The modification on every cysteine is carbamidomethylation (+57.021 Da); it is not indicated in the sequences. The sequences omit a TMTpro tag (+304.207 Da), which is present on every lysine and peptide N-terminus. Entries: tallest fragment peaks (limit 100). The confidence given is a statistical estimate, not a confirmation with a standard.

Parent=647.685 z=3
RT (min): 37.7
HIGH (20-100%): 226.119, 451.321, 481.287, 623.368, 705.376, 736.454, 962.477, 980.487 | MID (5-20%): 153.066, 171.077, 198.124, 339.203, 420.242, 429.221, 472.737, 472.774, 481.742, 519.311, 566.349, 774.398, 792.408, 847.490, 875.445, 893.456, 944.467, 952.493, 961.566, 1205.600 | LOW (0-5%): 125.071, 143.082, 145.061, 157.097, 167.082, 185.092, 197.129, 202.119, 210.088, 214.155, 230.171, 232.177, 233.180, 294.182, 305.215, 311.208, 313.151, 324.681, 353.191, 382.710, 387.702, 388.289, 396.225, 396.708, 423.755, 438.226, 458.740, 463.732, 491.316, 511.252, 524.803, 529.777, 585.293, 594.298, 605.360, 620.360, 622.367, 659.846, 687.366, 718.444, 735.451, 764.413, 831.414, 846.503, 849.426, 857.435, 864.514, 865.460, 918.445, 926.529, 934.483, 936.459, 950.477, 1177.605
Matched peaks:
y3: 623.368
internal PQ: 226.119
b7: 980.487
y4: 736.454
b7-H2O: 962.477
y1: 451.321
y6++: 481.287
b4: 705.376
b5: 792.408
y2: 566.349
b6: 893.456
b6-H2O: 875.445
b2: 519.311
y6: 961.566
b1: 420.242
internal PQ-CO: 198.124
b5-H2O: 774.398
a7: 952.493
b9: 1205.600
internal PQI: 339.203
y5-NH3: 847.490
y6-NH3++: 472.774
y5: 864.514
a5: 764.413
internal SPQ: 313.151
intact tag: 305.215
a6: 865.460
y5-H2O++: 423.755
y3-H2O: 605.360
internal SP-CO: 157.097
internal SP: 185.092
internal PQIGD: 511.252
a3: 620.360
a2: 491.316
a9: 1177.605
y5-H2O: 846.503
internal PQIG: 396.225
y7++: 524.803
y4-H2O: 718.444
internal SP-H2O: 167.082
b4-H2O: 687.366
internal GS: 145.061
Likeliest peptide: DVEGSTSPQIGDK (0.99)
Mods: only the fixed ones
Monoisotopic mass: 1940.0348 Da
From protein: Cold shock domain-containing protein E1 (Csde1, Q91W50)
Position in protein: 476-488
Order taken from the database: E3-G4

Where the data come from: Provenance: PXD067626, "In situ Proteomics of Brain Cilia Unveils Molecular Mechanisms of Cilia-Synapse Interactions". Biological source: Mus musculus. Conditions of this sample: extract: streptavidin-enriched biotinylated proteins; fraction: fraction 3. Digest: trypsin. Frag. method: HCD.